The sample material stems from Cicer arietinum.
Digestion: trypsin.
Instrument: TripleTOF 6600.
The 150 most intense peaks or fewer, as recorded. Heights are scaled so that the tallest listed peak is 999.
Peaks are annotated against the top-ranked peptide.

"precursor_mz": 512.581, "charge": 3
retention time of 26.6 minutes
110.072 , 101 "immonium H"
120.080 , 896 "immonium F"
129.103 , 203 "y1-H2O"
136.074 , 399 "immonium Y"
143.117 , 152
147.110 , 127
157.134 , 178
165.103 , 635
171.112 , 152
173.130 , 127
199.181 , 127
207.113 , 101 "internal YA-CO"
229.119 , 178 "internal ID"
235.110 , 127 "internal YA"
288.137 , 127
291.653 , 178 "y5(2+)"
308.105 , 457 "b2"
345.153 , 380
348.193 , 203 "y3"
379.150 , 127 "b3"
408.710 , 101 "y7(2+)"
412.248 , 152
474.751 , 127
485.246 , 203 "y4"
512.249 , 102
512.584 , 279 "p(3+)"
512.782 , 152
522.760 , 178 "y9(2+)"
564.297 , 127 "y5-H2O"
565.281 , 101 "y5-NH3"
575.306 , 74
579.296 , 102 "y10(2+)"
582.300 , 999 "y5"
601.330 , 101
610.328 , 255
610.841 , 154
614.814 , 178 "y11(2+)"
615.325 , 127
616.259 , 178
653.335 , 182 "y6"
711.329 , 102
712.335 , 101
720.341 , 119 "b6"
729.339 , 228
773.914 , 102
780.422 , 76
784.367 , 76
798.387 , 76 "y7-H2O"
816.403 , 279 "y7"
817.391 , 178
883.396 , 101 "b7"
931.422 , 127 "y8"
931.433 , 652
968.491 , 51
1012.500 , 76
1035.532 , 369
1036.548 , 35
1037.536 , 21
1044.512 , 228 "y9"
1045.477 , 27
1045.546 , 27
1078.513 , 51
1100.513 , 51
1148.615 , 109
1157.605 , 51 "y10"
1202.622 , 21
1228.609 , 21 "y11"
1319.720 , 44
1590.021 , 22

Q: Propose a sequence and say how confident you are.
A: FC[+57.0215]ALIDYAPHSNK [confident]